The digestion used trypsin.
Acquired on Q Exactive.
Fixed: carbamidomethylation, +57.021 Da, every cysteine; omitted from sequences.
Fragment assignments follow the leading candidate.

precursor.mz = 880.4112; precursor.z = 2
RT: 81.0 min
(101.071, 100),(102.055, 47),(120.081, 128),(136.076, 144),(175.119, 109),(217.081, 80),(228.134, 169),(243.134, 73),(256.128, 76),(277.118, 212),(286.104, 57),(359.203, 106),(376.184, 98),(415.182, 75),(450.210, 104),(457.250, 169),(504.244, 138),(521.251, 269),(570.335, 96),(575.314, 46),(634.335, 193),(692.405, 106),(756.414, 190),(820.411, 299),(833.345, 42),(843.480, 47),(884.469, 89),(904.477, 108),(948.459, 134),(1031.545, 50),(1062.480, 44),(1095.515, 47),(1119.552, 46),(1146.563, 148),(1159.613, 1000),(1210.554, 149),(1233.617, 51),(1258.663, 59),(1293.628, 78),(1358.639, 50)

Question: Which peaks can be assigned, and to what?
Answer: 175.12 y1 +R; 450.21 y3 +QM[Oxidation]; 521.25 y4 +A; 634.34 y5 +L; 820.41 y6 +W; 948.46 y7 +Q; 1210.55 y9 +DF; 457.25 y4-CH4SO; 570.34 y5-CH4SO; 756.41 y6-CH4SO; 884.47 y7-CH4SO; 1031.55 y8-CH4SO; 1146.56 y9-CH4SO; 1293.63 y10-CH4SO; 256.13 b3-H2O; 101.07 Q immonium; 102.06 E immonium; 120.08 F immonium

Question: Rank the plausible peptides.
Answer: VSSEFDFQWLAQM[Oxidation]R
Certainty: confident

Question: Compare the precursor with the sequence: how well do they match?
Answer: Taking 880.4091 as the calculated m/z, the error equals +2.4 ppm.

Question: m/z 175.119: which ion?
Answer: The ion y1 accounts for m/z 175.119: the last residue (R), charge 1+.

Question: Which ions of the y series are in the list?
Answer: y1, y3, y4, y5, y6, y7 and y9.